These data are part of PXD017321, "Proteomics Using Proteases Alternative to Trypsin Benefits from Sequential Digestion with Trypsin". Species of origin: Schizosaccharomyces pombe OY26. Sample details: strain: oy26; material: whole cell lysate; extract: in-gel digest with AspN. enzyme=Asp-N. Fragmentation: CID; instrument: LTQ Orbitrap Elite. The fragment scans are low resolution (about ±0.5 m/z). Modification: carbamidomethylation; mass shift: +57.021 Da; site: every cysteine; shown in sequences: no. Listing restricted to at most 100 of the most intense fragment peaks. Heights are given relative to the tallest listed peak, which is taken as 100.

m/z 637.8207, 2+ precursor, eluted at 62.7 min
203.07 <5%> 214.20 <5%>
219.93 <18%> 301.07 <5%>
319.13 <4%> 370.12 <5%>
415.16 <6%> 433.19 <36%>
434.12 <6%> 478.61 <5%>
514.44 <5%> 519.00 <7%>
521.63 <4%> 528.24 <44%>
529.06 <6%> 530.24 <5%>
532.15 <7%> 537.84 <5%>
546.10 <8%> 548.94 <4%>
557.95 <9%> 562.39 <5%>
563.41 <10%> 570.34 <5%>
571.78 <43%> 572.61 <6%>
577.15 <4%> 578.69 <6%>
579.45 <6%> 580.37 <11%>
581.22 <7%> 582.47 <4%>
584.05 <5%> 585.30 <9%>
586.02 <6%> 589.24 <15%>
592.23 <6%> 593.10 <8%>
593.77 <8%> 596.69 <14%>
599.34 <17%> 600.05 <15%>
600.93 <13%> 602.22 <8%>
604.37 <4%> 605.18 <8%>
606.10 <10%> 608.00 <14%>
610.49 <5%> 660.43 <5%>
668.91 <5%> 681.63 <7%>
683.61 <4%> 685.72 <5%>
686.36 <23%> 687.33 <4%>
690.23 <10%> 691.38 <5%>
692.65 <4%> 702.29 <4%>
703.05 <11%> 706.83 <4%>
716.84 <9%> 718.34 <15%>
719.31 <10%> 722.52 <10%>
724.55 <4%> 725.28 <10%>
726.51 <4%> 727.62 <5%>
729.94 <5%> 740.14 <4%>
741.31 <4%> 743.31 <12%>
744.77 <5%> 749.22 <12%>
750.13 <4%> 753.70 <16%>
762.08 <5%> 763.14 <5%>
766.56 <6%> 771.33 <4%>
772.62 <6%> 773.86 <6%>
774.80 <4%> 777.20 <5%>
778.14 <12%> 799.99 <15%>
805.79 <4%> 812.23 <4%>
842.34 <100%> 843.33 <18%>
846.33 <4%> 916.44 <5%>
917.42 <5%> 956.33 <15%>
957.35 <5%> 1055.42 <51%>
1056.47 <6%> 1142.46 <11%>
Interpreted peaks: 219.93 (y2 +SN), 319.13 (y3 +V), 433.19 (y4 +N), 532.15 (y5 +V), 589.24 (y6 +G), 690.23 (y7 +T), 585.30 (b5), 686.36 (b6 +T), 743.31 (b7 +G), 842.34 (b8 +V), 956.33 (b9 +N), 1055.42 (b10 +V), 528.24 (b10^2+), 1142.46 (b11 +S), 571.78 (b11^2+), 203.07 (y2-NH3), 301.07 (y3-H2O), 415.16 (y4-H2O), 725.28 (b7-H2O), 434.12 (y4 13C), 687.33 (b6 13C), 691.38 (y7 13C), 843.33 (b8 13C)
Best hit: (ac)-ASVRETGVNVSN
Confidence in the match: 99%
Chemical formula: C51H87N17O21; Calculated mass: 1273.6262 Da; Mass error: +0.5 ppm; Protein match: Adenylosuccinate synthetase (ade2, Q02787); Location: 2-13; Observed mass: 1273.627 Da